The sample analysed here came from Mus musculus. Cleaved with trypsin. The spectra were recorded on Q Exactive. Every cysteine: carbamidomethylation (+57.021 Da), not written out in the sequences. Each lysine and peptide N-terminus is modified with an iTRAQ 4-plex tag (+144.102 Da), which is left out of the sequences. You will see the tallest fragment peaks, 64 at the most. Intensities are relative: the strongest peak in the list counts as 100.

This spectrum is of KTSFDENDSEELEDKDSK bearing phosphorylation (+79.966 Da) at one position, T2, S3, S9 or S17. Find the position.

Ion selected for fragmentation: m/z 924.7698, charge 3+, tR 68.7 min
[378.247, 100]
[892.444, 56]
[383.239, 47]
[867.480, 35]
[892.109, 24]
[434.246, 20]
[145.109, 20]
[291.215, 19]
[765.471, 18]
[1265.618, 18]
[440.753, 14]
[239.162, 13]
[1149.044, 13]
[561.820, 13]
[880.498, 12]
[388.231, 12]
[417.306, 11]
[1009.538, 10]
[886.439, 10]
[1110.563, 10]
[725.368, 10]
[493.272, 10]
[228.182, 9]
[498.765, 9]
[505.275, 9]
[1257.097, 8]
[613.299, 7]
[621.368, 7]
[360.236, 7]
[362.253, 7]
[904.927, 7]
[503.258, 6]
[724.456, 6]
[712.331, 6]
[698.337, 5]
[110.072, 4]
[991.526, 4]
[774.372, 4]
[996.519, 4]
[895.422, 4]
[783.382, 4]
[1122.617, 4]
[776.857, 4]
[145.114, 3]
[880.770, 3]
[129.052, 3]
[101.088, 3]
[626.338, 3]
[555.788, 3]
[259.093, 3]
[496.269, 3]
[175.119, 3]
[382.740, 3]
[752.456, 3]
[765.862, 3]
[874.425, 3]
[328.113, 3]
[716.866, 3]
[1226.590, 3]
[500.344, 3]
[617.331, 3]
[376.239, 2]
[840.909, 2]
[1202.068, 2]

Checked against b5++ at 434.246, b5 at 867.480 and b7 at 1110.563: S9 fits, no fit for S3. On the basis of b5++ at 434.246, b5 at 867.480 and b7 at 1110.563, the site that fits is S9, not T2. y2 at 378.247, y4++ at 383.239 and y4 at 765.471 can be explained by S9 but not by S17. KTSFDENDS[Phospho]EELEDKDSK, modified at S9.

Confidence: 0.99
Assignments: 145.109: whole tag; 259.093: EE internal; 291.215: y1; 360.236: y2-H2O; 378.247: y2; 383.239: y4++; 388.231: DK internal; 417.306: b1; 434.246: b5++; 440.753: y5++; 493.272: y3; 496.269: y6-H2O++; 498.765: b6++; 500.344: b2-H2O; 503.258: DKD internal; 505.275: y6++; 555.788: b7++; 561.820: y7++; 613.299: b8++; 617.331: y8-H2O++; 626.338: y8++; 712.331: b10-H3PO4++; 724.456: a4; 725.368: y10-H3PO4++; 752.456: b4; 765.471: y4; 776.857: b11-H3PO4++; 867.480: b5; 880.498: y5; 892.109: precursor-H3PO4+++; 892.444: precursor-H3PO4+++ isotope; 991.526: y6-H2O; 996.519: b6; 1009.538: y6; 1110.563: b7; 1122.617: y7; 1149.044: b16-H3PO4++